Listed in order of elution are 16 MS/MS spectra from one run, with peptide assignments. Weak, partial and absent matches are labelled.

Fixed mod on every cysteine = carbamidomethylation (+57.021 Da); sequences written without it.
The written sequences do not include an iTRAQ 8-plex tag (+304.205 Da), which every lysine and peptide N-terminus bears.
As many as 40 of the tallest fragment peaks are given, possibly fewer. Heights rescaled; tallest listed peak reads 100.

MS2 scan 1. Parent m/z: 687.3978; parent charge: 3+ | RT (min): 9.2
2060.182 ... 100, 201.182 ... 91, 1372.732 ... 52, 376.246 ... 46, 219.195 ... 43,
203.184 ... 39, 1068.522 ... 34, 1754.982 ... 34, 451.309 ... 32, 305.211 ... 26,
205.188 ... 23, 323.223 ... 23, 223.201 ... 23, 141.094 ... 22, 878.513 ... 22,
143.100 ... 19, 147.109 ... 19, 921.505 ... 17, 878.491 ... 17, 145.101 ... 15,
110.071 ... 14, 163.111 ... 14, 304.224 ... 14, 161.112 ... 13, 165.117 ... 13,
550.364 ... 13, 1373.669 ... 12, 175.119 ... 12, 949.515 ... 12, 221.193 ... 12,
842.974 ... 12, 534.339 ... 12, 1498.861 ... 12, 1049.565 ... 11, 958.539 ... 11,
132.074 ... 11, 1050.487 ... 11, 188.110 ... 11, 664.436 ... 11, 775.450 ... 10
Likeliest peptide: AWSGKEENVK
P(correct): 90%
PTMs: only the fixed ones
Peaks accounted for: 2060.18 = precursor | 376.25 = b1 | 451.31 = y1 | 305.21 = cleaved tag | 842.97 = y9^2 | 534.34 = a2 | 1498.86 = y8 | 664.44 = y3 | 775.45 = y4-18

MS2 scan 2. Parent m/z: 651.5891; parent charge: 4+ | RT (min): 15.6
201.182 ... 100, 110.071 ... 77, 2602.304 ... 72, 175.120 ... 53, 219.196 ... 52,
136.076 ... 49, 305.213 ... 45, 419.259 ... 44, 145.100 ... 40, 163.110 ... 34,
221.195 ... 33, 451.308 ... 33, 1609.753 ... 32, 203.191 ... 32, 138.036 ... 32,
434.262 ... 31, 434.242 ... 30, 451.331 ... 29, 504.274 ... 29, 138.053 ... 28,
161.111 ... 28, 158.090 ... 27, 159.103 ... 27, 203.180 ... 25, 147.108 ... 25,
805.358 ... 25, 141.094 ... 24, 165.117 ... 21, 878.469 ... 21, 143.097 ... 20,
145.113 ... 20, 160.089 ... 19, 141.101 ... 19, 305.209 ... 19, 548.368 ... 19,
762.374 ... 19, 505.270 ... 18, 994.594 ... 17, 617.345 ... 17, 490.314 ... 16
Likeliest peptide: EAGKPGMSDDEVRDFVSR
P(correct): 90%
PTMs: only the fixed ones
Peaks accounted for: 175.12 = y1 | 305.21 = cleaved tag | 1609.75 = y14 | 434.26 = b1 | 504.27 = y8^2 | 158.09 = y1-17 | 805.36 = y14^2 | 878.47 = y7 | 762.37 = y6-17 | 994.59 = b4

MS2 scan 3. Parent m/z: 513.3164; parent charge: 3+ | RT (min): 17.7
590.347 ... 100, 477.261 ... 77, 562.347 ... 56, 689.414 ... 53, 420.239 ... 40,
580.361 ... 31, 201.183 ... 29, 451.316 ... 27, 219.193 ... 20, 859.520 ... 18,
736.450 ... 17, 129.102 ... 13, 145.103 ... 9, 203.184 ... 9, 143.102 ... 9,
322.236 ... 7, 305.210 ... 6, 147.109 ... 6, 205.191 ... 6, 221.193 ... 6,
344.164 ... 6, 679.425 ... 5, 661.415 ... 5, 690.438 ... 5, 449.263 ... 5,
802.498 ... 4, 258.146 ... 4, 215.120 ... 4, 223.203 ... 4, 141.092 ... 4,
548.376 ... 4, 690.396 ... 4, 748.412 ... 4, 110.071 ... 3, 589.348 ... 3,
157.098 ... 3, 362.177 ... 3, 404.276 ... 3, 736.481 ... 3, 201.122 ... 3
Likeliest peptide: DGIVLGVEK
P(correct): 99%
PTMs: only the fixed ones
Peaks accounted for: 590.35 = b3 | 477.26 = b2 | 562.35 = a3 | 689.41 = b4 | 420.24 = b1 | 580.36 = y2 | 451.32 = y1 | 859.52 = b6 | 736.45 = y4 | 129.10 = GV-28 internal | 679.43 = y3 | 661.42 = y3-18 | 449.26 = a2 | 802.50 = b5 | 157.10 = GV internal

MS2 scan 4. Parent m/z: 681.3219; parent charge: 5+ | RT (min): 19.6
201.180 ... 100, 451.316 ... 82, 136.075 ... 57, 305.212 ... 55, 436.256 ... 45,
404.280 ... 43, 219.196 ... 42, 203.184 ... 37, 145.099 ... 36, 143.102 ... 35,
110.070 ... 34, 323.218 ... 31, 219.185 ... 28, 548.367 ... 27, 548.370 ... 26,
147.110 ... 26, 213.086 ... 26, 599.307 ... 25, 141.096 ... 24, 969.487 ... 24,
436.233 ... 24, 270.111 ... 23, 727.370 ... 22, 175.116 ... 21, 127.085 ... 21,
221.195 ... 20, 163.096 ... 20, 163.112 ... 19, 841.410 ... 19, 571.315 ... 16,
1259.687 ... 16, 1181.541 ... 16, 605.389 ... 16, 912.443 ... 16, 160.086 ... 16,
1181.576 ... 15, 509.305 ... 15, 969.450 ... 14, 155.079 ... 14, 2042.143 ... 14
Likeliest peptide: MYQGGAGPDMGAGAMDDDVPPSASSGAGPK
P(correct): 90%
PTMs: only the fixed ones; Organism: Arachis hypogaea
Peaks accounted for: 451.32 = y1 | 136.08 = Imm-Y | 305.21 = cleaved tag | 436.26 = b1 | 548.37 = y2 | 599.31 = b2 | 969.49 = b7 | 727.37 = b3 | 841.41 = b5 | 571.32 = a2 | 1259.69 = y11 | 1181.54 = b9 | 605.39 = y3 | 912.44 = b6

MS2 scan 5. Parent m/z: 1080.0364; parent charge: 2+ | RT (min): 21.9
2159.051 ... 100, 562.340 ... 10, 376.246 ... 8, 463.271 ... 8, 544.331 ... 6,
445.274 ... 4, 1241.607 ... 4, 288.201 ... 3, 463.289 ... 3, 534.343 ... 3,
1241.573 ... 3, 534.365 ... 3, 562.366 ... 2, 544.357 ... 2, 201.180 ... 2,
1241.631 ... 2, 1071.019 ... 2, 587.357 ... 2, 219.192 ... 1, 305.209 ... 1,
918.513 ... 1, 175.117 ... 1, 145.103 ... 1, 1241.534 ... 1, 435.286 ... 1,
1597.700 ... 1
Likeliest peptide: ASVPSGDSSGMYEAVELR
P(correct): 90%
PTMs: only the fixed ones
Peaks accounted for: 2159.05 = precursor | 562.34 = b3 | 376.25 = b1 | 544.33 = b3-18 | 445.27 = b2-18 | 288.20 = y2 | 463.29 = b2 | 534.34 = a3 | 1241.57 = y11 | 1071.02 = precursor-18^2 | 587.36 = y5 | 305.21 = cleaved tag | 175.12 = y1 | 435.29 = a2 | 1597.70 = y15

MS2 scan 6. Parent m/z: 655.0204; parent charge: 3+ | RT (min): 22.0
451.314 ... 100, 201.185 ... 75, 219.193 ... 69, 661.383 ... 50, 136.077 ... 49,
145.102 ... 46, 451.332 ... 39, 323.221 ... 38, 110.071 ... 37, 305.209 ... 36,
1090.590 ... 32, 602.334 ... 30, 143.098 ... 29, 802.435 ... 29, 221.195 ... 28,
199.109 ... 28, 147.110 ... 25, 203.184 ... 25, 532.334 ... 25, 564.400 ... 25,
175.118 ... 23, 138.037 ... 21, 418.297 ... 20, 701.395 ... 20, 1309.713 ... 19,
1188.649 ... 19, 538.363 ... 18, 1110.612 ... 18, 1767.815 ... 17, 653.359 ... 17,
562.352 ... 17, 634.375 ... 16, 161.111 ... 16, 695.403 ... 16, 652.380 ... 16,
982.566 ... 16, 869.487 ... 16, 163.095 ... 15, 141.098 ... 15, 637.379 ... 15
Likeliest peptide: GGIELNDSATVADLQR
P(correct): 90%
PTMs: only the fixed ones
Peaks accounted for: 661.38 = b4 | 602.33 = y5 | 802.44 = y7 | 532.33 = b3 | 175.12 = y1 | 701.40 = y6

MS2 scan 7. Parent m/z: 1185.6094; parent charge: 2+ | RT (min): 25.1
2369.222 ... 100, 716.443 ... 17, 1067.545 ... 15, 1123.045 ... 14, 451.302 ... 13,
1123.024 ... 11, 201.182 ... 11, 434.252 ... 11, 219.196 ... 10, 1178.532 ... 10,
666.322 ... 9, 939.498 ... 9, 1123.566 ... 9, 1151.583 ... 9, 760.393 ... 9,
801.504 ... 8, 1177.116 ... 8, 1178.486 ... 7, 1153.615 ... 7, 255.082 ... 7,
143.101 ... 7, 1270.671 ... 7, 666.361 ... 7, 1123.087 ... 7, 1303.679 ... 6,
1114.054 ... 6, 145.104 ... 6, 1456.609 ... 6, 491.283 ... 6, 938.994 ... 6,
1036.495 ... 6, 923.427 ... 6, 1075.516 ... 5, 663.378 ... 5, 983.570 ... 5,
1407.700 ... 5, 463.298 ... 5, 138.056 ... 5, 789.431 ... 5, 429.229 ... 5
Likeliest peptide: ETQEMIDFAAEHNVK
P(correct): 60%
Peaks accounted for: 434.25 = b1 | 801.50 = y4 | 1177.12 = precursor-17^2 | 923.43 = b5 | 983.57 = y6-18

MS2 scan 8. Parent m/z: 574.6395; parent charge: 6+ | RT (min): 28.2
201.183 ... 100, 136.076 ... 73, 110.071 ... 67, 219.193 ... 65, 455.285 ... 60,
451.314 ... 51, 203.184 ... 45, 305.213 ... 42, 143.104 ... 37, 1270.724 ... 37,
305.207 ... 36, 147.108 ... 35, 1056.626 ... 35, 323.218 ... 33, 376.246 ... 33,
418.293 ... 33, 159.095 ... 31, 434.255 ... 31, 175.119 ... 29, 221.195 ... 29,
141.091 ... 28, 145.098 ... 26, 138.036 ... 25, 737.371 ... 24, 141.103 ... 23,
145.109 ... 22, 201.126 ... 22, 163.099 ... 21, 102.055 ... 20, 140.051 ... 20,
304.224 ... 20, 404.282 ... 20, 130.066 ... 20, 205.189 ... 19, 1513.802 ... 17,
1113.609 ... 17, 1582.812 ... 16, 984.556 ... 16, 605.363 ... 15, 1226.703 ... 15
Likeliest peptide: KGDFVDENSAITESDLEETFKR
P(correct): 90%
PTMs: only the fixed ones
Peaks accounted for: 455.29 = b3^2 | 305.21 = cleaved tag | 1270.72 = b6 | 1056.63 = b4 | 175.12 = y1 | 102.06 = Imm-E | 1513.80 = b8 | 1113.61 = y6 | 1582.81 = b9-18 | 1226.70 = y7

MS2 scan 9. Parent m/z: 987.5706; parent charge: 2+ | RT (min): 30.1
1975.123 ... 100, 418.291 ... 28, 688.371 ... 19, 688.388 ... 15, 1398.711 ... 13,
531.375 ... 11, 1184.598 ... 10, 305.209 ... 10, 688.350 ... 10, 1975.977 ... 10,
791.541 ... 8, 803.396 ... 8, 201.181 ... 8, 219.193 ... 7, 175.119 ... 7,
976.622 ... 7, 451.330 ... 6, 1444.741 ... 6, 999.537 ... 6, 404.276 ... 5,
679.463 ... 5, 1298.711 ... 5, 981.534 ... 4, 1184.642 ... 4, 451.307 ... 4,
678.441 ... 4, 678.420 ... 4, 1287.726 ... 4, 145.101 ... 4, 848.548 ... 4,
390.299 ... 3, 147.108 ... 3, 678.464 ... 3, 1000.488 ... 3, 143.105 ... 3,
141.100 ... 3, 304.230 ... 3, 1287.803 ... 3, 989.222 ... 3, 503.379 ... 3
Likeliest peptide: IIFIGQPVNSQVAQR
P(correct): 99%
PTMs: only the fixed ones
Peaks accounted for: 418.29 = b1 | 688.37 = y6 | 531.38 = b2 | 305.21 = cleaved tag | 791.54 = b4 | 175.12 = y1 | 976.62 = b6 | 678.44 = b3 | 848.55 = b5 | 390.30 = a1 | 503.38 = a2

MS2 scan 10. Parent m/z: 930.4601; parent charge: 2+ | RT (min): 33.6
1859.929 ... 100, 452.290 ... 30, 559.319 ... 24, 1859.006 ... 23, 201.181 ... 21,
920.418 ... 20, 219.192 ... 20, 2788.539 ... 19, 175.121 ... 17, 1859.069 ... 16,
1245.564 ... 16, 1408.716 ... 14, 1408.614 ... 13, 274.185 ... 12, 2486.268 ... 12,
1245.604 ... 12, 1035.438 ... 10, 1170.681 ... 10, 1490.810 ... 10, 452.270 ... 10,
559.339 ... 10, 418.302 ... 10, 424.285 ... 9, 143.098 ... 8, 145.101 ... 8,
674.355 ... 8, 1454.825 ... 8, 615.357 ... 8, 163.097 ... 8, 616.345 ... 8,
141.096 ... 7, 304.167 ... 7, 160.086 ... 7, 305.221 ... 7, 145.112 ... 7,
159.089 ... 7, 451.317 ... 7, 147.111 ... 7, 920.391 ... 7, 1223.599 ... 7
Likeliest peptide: FYPIDMDDGVEVR
P(correct): 99%
PTMs: only the fixed ones
Peaks accounted for: 452.29 = b1 | 559.32 = y5 | 920.42 = y8 | 175.12 = y1 | 1245.56 = y11 | 1408.61 = y12 | 274.19 = y2 | 1035.44 = y9 | 424.29 = a1 | 674.36 = y6

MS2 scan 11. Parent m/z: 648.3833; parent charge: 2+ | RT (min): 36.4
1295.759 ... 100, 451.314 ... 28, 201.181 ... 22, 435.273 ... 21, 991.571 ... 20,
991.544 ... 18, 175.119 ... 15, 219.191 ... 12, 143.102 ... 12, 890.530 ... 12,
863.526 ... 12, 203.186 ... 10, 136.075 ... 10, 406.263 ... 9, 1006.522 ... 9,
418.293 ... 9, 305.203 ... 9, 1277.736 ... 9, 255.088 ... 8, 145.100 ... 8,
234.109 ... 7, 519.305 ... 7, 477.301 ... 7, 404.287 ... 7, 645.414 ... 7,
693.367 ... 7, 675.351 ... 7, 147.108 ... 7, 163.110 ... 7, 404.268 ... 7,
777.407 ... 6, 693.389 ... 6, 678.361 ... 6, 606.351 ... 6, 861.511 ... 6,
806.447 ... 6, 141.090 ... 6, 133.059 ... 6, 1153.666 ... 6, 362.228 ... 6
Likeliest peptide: TIVQDLFR
P(correct): 90%
PTMs: only the fixed ones
Peaks accounted for: 435.27 = y3 | 175.12 = y1 | 406.26 = b1 | 678.36 = y5 | 861.51 = b5

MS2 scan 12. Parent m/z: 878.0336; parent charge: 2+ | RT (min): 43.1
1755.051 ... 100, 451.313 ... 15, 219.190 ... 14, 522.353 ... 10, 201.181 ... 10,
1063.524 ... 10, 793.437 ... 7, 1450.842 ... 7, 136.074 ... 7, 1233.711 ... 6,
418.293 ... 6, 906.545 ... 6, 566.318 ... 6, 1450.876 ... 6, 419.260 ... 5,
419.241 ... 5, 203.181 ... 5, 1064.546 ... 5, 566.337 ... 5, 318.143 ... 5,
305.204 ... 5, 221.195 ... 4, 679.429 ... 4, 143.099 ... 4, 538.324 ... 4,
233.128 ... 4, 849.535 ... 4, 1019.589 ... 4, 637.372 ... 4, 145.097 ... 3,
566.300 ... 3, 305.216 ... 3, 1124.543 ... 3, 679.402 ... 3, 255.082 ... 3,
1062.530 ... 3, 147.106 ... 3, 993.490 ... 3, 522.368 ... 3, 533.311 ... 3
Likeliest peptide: NFLNILVDAK
P(correct): 99%
PTMs: only the fixed ones
Peaks accounted for: 1755.05 = precursor | 451.31 = y1 | 522.35 = y2 | 793.44 = b4 | 1233.71 = b8 | 906.55 = b5 | 566.32 = b2 | 419.26 = b1 | 538.32 = a2 | 849.54 = y5 | 637.37 = y3 | 679.40 = b3

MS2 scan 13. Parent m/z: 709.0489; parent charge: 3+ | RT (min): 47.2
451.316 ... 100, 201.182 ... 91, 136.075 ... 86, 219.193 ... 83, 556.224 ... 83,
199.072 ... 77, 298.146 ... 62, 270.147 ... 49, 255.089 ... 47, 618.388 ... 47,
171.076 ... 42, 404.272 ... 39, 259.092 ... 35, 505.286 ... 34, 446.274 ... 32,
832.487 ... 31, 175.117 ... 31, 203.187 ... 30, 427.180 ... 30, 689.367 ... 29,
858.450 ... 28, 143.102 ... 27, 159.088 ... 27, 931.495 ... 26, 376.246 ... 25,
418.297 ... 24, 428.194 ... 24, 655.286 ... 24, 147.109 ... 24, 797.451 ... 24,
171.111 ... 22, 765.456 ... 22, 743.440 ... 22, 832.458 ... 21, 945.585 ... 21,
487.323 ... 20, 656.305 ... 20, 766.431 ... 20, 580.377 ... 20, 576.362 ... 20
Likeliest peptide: AELFPGSAFVIGADTAVR
P(correct): 90%
PTMs: only the fixed ones
Peaks accounted for: 618.39 = b3 | 505.29 = b2 | 446.27 = y4 | 175.12 = y1 | 689.37 = y7 | 376.25 = b1 | 765.46 = b4

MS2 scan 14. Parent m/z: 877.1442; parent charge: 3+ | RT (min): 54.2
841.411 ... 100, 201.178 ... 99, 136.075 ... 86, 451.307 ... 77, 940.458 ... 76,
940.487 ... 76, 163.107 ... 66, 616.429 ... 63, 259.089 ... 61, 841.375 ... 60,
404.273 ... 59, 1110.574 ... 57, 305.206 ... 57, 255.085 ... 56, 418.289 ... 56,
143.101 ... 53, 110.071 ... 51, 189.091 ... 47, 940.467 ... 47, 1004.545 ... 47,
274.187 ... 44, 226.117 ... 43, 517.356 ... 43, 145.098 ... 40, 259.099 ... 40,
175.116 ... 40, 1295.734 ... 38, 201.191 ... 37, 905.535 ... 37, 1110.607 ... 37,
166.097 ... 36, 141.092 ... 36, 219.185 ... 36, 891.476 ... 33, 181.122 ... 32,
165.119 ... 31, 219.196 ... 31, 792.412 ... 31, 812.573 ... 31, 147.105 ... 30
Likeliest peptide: DSGYNVLGLSTTIGDSFFK
P(correct): 60%
Peaks accounted for: 841.41 = b5 | 136.08 = Imm-Y | 1110.57 = b8 | 940.47 = b6 | 1004.55 = y6

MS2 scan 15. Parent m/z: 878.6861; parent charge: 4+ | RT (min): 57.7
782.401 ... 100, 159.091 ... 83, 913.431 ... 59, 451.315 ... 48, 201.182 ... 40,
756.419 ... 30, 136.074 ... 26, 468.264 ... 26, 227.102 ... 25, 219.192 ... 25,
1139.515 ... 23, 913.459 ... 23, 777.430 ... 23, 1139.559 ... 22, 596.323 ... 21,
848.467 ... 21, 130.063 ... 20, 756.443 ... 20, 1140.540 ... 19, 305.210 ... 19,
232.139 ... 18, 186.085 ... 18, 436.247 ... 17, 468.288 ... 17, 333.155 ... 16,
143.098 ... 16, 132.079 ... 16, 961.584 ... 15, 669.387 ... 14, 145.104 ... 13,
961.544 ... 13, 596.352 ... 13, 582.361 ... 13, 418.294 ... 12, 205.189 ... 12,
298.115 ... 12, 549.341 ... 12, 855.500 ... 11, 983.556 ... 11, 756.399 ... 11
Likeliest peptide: YQADMPEWESEGGIGQFLWQVSSMK
P(correct): 90%
PTMs: only the fixed ones
Peaks accounted for: 782.40 = b4 | 159.09 = Imm-W | 913.43 = b5 | 451.32 = y1 | 756.42 = y4 | 136.07 = Imm-Y | 227.10 = PE internal | 1139.52 = b7 | 596.32 = b2 | 305.21 = cleaved tag | 186.09 = GQ internal | 333.16 = GQF internal | 669.39 = y3 | 582.36 = y2 | 855.50 = y5 | 983.56 = y6

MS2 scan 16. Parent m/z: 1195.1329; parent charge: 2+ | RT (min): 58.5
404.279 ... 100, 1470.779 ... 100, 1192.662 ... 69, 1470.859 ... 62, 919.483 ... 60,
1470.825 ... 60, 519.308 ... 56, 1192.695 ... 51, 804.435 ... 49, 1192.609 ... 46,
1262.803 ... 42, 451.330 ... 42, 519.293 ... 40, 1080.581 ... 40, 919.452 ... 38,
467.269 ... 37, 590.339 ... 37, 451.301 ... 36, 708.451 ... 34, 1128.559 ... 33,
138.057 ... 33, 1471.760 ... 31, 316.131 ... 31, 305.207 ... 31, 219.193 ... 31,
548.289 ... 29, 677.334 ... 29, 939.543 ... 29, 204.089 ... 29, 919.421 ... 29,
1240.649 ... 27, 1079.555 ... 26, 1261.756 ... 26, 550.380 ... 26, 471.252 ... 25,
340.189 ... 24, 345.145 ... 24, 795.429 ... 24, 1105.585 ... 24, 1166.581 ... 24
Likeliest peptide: VDAVDDPELLELVEMELR
P(correct): 90%
PTMs: only the fixed ones
Peaks accounted for: 404.28 = b1 | 1470.78 = y12 | 519.31 = b2 | 804.44 = b5 | 919.45 = b6 | 590.34 = b3 | 548.29 = y4 | 677.33 = y5 | 1240.65 = b9-18

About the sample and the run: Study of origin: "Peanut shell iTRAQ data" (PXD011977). Material from Arachis hypogaea was analysed. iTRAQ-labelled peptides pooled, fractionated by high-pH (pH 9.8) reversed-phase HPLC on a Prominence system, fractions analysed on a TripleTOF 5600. Sample details: run type: fraction series; material: shell; extract: high-pH reversed-phase peptide fraction; itraq channels: mixed treatment conditions. Digest: trypsin. Instrument: TripleTOF 5600.